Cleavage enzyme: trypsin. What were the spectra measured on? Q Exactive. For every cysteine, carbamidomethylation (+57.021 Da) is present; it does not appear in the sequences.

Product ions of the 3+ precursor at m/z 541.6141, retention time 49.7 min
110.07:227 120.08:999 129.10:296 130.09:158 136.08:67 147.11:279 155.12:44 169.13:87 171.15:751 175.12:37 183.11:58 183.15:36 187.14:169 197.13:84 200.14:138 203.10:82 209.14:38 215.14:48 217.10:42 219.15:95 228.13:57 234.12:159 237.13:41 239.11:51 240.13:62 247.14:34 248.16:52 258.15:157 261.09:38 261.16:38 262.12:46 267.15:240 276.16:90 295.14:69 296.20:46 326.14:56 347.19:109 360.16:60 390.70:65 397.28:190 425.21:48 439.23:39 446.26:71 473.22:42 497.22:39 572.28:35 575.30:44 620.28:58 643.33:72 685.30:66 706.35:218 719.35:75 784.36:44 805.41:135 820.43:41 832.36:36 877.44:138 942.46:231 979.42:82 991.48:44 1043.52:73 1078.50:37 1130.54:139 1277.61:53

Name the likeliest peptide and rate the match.
VVFFSTHVMEVAEK
Confidence: 99%

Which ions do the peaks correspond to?
110.07 [Imm-H] | 120.08 [Imm-F] | 129.10 [y1-H2O] | 130.09 [y1-NH3] | 147.11 [y1] | 171.15 [a2] | 209.14 [internal HV-CO] | 219.15 [internal VF-CO] | 237.13 [internal HV] | 239.11 [internal TH] | 247.14 [internal VF] | 258.15 [y2-H2O] | 261.09 [internal ME] | 267.15 [internal FF-CO] | 276.16 [y2] | 295.14 [internal FF] | 326.14 [internal STH] | 347.19 [y3] | 360.16 [internal VME] | 425.21 [internal STHV] | 446.26 [y4] | 473.22 [internal FSTH] | 497.22 [internal HVME] | 575.30 [y5] | 706.35 [y6] | 805.41 [y7] | 942.46 [y8] | 1043.52 [y9] | 1130.54 [y10] | 1277.61 [y11]

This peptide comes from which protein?
ABC transporter ATP-binding protein (TPE_1557, S5ZN85, Treponema pedis), residues 186 to 199.

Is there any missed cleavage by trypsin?
No.

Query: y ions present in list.
y1, y2, y3, y4, y5, y6, y7, y8, y9, y10 and y11.

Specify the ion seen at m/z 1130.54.
The identity of the m/z 1130.54 peak is y10: the last 10 residues (STHVMEVAEK), charge 1+.